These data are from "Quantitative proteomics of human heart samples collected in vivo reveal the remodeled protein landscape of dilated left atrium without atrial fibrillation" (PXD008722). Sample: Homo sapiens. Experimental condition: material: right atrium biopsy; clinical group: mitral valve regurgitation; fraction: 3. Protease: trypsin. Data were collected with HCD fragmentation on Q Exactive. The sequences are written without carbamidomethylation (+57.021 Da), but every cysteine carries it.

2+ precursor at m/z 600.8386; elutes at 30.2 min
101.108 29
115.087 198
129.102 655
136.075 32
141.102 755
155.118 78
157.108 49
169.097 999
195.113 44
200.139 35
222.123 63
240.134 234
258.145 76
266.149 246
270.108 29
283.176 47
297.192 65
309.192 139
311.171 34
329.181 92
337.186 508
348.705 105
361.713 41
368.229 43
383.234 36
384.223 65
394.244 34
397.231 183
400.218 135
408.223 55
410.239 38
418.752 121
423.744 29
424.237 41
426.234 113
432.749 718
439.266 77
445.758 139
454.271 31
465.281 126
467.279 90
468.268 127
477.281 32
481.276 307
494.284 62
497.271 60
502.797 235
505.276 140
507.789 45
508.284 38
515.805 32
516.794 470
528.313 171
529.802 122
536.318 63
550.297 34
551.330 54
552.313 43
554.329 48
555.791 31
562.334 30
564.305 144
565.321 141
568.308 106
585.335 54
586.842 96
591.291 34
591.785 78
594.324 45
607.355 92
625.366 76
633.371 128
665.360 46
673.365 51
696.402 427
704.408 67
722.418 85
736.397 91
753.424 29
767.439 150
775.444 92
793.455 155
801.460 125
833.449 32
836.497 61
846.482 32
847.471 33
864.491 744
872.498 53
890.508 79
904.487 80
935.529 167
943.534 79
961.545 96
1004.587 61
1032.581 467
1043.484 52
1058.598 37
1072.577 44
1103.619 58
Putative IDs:
1) KEAAALEQGRK - highly likely, 90%
Monoisotopic mass: 1199.6622 Da
Precursor error: +0.3 ppm
Protein: Capping protein-inhibiting regulator of actin dynamics (CRACD, Q6ZU35)
Residues: 508-518
Protein's organism: Homo sapiens
Order taken from the database: A5-K11
Peak labels: 101.108 a1, 129.102 y1-H2O, 240.134 b2-H2O, 258.145 b2, 311.171 b3-H2O, 329.181 b3, 400.218 b4, 801.460 y7, 872.498 y8, 943.534 y9, 1072.577 y10